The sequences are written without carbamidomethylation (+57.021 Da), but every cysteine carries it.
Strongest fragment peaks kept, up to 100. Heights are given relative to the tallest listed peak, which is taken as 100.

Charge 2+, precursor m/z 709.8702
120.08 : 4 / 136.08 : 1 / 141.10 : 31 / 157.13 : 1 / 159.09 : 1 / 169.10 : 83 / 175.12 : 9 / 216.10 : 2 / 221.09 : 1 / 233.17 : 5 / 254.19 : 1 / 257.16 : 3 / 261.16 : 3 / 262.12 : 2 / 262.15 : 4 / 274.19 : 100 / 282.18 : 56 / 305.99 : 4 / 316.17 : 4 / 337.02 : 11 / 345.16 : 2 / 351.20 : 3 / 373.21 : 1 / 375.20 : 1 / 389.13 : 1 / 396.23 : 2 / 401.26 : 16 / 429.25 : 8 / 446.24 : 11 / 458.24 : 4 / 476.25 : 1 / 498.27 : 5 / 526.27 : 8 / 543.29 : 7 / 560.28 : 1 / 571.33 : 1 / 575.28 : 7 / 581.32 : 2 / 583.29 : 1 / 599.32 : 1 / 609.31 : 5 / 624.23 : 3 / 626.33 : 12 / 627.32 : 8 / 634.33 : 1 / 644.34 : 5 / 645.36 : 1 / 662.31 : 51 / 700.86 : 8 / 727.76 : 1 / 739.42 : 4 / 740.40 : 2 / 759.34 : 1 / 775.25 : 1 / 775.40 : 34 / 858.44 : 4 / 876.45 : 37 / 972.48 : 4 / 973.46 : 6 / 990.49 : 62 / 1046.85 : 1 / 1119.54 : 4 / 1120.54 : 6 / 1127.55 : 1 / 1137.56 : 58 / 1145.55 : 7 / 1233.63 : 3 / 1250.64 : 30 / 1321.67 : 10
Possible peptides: {"PALFNTISQ(deam)GDVR": "99%"}
Molecular formula: C62H99N17O21
Calculated monoisotopic mass: 1417.7201 Da
Share of listed intensity explained: 91%
Bond coverage: 11 of 12
Assigned peaks: 120.08 = F immonium, 141.10 = a2, 169.10 = b2, 175.12 = y1, 216.10 = internal-NT, 233.17 = internal-LF-28, 254.19 = a3, 257.16 = y2-17, 261.16 = internal-LF, 262.12 = internal-FN, 274.19 = y2, 282.18 = b3, 375.20 = internal-LFN, 389.13 = internal-SQ(deam)GD, 401.26 = a4, 429.25 = b4, 446.24 = y4, 476.25 = internal-LFNT, 526.27 = b5-17, 543.29 = b5, 560.28 = y10-18^2, 575.28 = y5, 626.33 = b6-18, 627.32 = b6-17, 644.34 = b6, 662.31 = y6, 700.86 = precursor-18^2, 739.42 = b7-18, 740.40 = b7-17, 775.40 = y7, 876.45 = y8, 972.48 = y9-18, 973.46 = y9-17, 990.49 = y9, 1119.54 = y10-18, 1120.54 = y10-17, 1127.55 = b11-18, 1137.56 = y10, 1145.55 = b11, 1250.64 = y11, 1321.67 = y12

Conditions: Organism: Homo sapiens. Frag. method: HCD.